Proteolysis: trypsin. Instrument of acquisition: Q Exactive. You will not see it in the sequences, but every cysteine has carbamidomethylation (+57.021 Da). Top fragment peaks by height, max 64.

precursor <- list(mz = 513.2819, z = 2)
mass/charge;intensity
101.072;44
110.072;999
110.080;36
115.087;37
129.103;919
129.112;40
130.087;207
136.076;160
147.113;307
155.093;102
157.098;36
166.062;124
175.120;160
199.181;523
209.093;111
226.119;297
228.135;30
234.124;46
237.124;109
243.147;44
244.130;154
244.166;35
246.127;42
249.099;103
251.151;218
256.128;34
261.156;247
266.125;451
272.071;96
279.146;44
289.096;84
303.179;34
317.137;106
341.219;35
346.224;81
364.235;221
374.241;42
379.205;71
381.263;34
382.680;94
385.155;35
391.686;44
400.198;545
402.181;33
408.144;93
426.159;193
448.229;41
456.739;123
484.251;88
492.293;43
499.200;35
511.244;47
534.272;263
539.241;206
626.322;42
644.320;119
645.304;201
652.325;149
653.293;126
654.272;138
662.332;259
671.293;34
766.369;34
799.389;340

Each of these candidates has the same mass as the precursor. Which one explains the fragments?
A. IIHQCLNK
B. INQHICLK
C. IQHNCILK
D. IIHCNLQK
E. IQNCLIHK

Option A.

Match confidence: 99%
Peak assignments: 101.072 -> immonium Q; 110.072 -> immonium H; 129.103 -> y(1)-H2O; 130.087 -> y(1)-NH3; 147.113 -> y(1); 199.181 -> a(2); 228.135 -> int LN; 243.147 -> y(2)-H2O; 244.130 -> y(2)-NH3; 251.151 -> int IH; 261.156 -> y(2); 266.125 -> int HQ; 289.096 -> int QC; 346.224 -> b(3)-H2O; 364.235 -> b(3); 374.241 -> y(3); 391.686 -> y(6)-NH3++; 400.198 -> y(6)++; 402.181 -> int QCL; 426.159 -> int HQC; 448.229 -> y(7)-NH3++; 456.739 -> y(7)++; 492.293 -> b(4); 534.272 -> y(4); 539.241 -> int IHQC; 645.304 -> y(5)-NH3; 652.325 -> b(5); 662.332 -> y(5); 799.389 -> y(6)